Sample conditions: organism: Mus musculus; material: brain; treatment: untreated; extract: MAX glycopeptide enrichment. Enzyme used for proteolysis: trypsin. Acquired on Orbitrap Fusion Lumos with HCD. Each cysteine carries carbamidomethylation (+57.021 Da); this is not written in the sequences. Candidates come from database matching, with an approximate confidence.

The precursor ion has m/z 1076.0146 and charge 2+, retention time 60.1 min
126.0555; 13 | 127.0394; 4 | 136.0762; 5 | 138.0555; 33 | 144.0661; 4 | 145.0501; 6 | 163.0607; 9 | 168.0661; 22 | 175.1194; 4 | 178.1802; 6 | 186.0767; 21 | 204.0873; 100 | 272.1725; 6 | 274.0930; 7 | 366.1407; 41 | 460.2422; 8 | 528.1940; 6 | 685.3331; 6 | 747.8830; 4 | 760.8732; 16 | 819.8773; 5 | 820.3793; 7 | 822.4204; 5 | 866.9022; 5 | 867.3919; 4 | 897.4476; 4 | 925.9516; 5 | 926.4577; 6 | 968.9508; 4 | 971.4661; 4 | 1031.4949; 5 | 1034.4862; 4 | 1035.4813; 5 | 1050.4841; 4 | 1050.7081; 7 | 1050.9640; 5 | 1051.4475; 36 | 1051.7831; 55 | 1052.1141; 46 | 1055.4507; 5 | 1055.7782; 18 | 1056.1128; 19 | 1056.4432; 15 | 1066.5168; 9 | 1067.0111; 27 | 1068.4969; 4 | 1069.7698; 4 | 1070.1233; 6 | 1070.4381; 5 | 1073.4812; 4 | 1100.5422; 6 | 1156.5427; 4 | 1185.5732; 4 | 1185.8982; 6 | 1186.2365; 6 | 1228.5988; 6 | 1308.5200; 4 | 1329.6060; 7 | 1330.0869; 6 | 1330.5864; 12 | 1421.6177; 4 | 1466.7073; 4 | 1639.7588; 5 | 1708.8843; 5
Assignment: LTGFHETSNINDFSAGVAN(+0.98)R
Assignment confidence: 25%
Precursor neutral mass: 2150.015 Da
Ion assignments:
175.1194: y1
685.3331: b6
822.4204: y8
866.9022: y16^2+
968.9508: y18^2+
1067.0111: precursor-H2O^2+
1100.5422: b10
1329.6060: b12
1466.7073: y14